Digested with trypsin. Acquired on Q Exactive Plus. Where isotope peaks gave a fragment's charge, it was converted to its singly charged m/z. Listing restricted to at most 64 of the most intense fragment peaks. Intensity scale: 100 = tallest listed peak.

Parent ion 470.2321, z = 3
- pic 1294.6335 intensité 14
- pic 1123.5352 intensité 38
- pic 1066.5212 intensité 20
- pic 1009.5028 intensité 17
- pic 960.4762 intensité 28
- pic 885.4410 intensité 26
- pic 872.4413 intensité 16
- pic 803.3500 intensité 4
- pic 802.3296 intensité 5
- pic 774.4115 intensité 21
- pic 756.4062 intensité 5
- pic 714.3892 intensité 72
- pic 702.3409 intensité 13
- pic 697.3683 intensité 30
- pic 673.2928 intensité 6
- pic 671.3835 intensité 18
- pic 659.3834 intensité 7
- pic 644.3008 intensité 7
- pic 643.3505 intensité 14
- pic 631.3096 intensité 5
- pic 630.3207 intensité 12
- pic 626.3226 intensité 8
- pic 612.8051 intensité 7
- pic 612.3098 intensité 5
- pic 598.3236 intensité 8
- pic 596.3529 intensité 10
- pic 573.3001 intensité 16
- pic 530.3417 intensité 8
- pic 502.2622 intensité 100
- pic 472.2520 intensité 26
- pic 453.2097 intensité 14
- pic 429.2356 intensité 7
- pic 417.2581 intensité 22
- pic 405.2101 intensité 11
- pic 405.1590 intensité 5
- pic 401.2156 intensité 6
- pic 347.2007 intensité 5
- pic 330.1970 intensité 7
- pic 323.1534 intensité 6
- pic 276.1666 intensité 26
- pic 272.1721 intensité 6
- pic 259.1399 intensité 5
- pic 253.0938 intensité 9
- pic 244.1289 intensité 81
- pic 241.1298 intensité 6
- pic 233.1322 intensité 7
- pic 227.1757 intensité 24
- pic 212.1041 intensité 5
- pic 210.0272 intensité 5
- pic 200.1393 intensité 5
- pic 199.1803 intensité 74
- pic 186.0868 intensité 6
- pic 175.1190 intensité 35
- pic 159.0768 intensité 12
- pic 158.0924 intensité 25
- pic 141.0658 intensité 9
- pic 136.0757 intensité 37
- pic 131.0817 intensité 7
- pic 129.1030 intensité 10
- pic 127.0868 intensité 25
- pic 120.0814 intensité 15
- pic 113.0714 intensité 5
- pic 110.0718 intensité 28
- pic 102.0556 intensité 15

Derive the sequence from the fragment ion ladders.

For precursor m/z 470.2321 and charge 3+: neutral mass 1407.674 Da.

y series, read from the C-terminus, beginning at water plus a proton (19.018):
y1 175.1190: +156.1012 = R
y2 276.1666: +101.0476 = T
y3 405.2101: +129.0435 = E
y4 502.2622: +97.0521 = P
y5 573.3001: +71.0379 = A
y6 702.3409: +129.0408 = E
y8 872.4413: +170.1004 = possibly A + V, or G + L/I (order not shown)
y9 1009.5028: +137.0615 = H
y? 1294.6335: +285.1307 = possibly E + R, or V + W (order not shown)
Beyond the last y ion, up to the whole peptide (MH+): 114.05 = N

Result: N(285.1307 Da)H(170.1004 Da)EAPETR, incomplete where a mass is shown.

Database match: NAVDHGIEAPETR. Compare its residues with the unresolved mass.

285.1307 Da is AVD, whose residues add up to 285.132.
170.1004 Da is GI, whose residues add up to 170.106.
Its calculated mass is 1407.674 Da, and the precursor gives 1407.674.

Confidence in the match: 99%
Labelled peaks: y1 175.1190, y2 276.1666, y3 405.2101, y4 502.2622, y5 573.3001, y6 702.3409, y8 872.4413, y9 1009.5028, y11^2 612.3098, y12 1294.6335, b2 186.0868, y2-NH3 259.1399, a2 158.0924, immonium E 102.0556, immonium H 110.0718